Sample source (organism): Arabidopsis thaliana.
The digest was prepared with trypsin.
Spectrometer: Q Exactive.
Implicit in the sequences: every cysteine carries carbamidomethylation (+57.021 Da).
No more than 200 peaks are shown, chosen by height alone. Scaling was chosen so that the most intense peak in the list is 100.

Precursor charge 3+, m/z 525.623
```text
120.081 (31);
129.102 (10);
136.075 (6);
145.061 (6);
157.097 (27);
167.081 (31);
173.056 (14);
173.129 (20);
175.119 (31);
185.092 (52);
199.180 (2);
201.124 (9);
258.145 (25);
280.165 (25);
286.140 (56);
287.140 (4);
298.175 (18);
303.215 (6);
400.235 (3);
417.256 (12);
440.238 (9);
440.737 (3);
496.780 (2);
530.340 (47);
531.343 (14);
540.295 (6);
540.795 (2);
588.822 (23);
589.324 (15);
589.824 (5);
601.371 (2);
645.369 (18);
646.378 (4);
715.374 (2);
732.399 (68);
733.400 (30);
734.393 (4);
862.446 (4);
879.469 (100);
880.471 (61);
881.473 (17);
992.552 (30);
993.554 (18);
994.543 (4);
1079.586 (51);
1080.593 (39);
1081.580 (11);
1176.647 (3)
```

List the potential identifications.
DGLLPSIFSDINKR
Conf.: very high

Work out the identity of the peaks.
imm. F (120.081) | a2 (145.061) | internal-PS-CO (157.097) | internal-PS-H2O (167.081) | b2 (173.056) | internal-SI-CO (173.129) | y1 (175.119) | internal-PS (185.092) | internal-SI (201.124) | a3 (258.145) | internal-LPS-H2O (280.165) | b3 (286.140) | b3 isotope (287.140) | internal-LPS (298.175) | y2 (303.215) | y3-NH3 (400.235) | y3 (417.256) | y7++ (440.238) | y7++ isotope (440.737) | y8++ (496.780) | y4 (530.340) | y4 isotope (531.343) | y9++ (540.295) | y9++ isotope (540.795) | y10++ (588.822) | y10++ isotope (589.324) | y10++ 2nd isotope (589.824) | y5 (645.369) | y6-NH3 (715.374) | y6 (732.399) | y6 isotope (733.400) | y7-NH3 (862.446) | y7 (879.469) | y7 isotope (880.471) | y7 2nd isotope (881.473) | y8 (992.552) | y8 isotope (993.554) | y9 (1079.586) | y9 isotope (1080.593) | y10 (1176.647)